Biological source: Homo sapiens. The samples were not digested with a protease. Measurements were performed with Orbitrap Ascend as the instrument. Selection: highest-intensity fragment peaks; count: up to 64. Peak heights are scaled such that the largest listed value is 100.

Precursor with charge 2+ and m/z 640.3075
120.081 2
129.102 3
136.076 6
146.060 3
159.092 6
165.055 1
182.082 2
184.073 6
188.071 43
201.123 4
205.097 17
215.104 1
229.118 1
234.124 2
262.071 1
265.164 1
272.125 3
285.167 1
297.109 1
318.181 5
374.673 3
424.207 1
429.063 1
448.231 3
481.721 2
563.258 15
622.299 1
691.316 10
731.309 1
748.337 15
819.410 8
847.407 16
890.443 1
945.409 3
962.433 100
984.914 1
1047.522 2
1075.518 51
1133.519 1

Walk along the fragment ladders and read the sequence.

Given a precursor m/z of 640.3075 and a charge of 2+, the neutral mass equals 1278.600 Da.

In the b series, reading runs from the N-terminus and begins at a proton (1.007):
b2 285.167: +284.160 = maybe Q + R; order not shown
b3 448.231: +163.064 = Y
b4 563.258: +115.027 = D
b5 691.316: +128.058 = Q
b6 748.337: +57.021 = G
b7 847.407: +99.070 = V
b8 962.433: +115.026 = D
b9 1075.518: +113.085 = L/I
End of the b ladder to MH+ - H2O: 186.08 = W

Sequence with mass gaps: [gap 284.160]YDQGVDLW. Each L may be isoleucine.

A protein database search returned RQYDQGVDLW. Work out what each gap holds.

284.160: RQ, 284.160 by calculation
Peptide mass: 1278.599 Da (calculated).

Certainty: very high
Fragment ions: 136.076: immonium Y | 159.092: immonium W | 201.123: DL-CO internal | 205.097: y1 | 215.104: VD internal | 229.118: DL internal | 272.125: GVD internal | 285.167: b2 | 318.181: y2 | 374.673: b6²⁺ | 424.207: b7²⁺ | 448.231: b3 | 481.721: b8²⁺ | 563.258: b4 | 691.316: b5 | 731.309: b6-NH3 | 748.337: b6 | 819.410: a7 | 847.407: b7 | 945.409: b8-NH3 | 962.433: b8 | 1047.522: a9 | 1075.518: b9